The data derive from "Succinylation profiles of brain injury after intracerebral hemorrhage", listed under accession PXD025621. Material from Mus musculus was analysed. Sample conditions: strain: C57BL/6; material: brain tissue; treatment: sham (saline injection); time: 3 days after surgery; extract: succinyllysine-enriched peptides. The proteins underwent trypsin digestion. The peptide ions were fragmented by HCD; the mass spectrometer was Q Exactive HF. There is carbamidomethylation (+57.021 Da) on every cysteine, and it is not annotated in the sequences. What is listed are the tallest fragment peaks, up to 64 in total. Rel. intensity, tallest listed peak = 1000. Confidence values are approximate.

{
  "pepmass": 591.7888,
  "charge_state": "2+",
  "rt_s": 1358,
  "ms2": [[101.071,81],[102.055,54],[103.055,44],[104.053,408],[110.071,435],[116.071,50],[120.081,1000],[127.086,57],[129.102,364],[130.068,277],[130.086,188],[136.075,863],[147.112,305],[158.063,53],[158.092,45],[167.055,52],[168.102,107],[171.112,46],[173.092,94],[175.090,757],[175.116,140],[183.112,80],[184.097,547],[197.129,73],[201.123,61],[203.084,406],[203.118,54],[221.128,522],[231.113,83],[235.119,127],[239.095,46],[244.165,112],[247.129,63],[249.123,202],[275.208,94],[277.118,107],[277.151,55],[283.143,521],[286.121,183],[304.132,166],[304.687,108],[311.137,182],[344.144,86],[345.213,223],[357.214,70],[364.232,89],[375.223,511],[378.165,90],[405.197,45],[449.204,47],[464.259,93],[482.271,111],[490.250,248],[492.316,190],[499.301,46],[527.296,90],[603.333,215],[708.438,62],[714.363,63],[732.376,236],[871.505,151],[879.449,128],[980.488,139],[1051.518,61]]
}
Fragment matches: {"imm(E)": 102.06, "imm(M)": 104.05, "imm(F)": 120.08, "y1-H2O": 129.10, "y1-NH3": 130.09, "y1": 147.11, "AT internal": 173.09, "a2": 175.09, "b2": 203.08, "TF-CO internal": 221.13, "TF-H2O internal": 231.11, "TF internal": 249.12, "FE internal": 277.12, "b3-H2O": 286.12, "b3": 304.13, "DK(+100.02) internal": 344.14, "y2-H2O": 357.21, "y2": 375.22, "TFE internal": 378.17, "ATFE internal": 449.20, "y3": 490.25, "y4": 603.33, "y5-H2O": 714.36, "y5": 732.38, "y6": 879.45, "y7": 980.49, "y8": 1051.52}
Proposed peptides:
* MATFEIDK(+100.02)K 0.99
Elemental formula: C52H83N11O18S
Calculated monoisotopic mass: 1181.5638 Da
Error: -0.7 ppm
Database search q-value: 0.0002
Protein: Insulin-degrading enzyme (Ide, Q9JHR7)
Protein positions: 649-657
Organism: Mus musculus
Residues the ladder does not order: none
Another precursor seems to contribute: FYYLIHPTK/2 at m/z 591.32, with b2 311.14, y3 345.21, y4 482.27, y6 708.44, y7 871.51